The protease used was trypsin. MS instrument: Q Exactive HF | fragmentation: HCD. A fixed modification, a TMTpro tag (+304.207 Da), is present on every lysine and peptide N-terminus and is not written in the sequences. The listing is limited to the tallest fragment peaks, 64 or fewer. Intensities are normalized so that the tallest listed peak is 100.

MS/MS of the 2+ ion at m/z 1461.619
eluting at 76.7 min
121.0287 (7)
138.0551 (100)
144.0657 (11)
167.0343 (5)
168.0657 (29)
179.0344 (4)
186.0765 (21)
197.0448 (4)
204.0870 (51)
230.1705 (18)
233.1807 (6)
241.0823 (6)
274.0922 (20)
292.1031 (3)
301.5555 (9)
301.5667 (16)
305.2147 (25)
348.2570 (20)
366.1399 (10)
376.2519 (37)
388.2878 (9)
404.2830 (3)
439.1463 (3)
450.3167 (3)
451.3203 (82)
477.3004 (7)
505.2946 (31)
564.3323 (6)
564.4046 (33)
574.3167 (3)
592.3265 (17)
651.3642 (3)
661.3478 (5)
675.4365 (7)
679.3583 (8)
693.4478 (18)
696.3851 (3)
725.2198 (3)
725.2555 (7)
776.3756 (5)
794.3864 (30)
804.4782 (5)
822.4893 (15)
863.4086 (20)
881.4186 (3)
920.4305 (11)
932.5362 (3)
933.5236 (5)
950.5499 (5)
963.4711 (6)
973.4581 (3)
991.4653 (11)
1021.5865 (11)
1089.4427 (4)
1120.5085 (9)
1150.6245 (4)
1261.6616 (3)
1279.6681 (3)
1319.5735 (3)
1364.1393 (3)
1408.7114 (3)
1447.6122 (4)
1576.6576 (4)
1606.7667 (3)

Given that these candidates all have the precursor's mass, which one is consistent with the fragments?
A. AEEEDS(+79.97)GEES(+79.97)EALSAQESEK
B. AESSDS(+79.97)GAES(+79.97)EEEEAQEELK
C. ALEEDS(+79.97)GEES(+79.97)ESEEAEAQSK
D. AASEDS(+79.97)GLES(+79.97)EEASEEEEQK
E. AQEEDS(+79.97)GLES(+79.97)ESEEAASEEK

Answer: B
Count the b and y ions that match: 3 for A, 15 for B, 2 for C, 2 for D and 2 for E.

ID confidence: 0.99
Peak assignments: 451.3203 y(1); 376.2519 b(1); 564.4046 y(2); 505.2946 b(2); 794.3864 b(5); 305.2147 cleaved tag; 863.4086 b(6)-H3PO4; 348.2570 a(1); 693.4478 y(3); 592.3265 b(3); 822.4893 y(4); 920.4305 b(7)-H3PO4; 1021.5865 y(6); 991.4653 b(8)-H3PO4; 1120.5085 b(9)-H3PO4; 679.3583 b(4); 477.3004 a(2); 675.4365 y(3)-H2O; 564.3323 a(3); 950.5499 y(5); 661.3478 b(4)-H2O; 804.4782 y(4)-H2O; 933.5236 y(5)-NH3; 776.3756 b(5)-H2O; 1150.6245 y(7); 1089.4427 b(8); 574.3167 b(3)-H2O; 1408.7114 y(9); 1279.6681 y(8); 651.3642 a(4); 1261.6616 y(8)-H2O; 932.5362 y(5)-H2O; 1606.7667 y(11)-H3PO4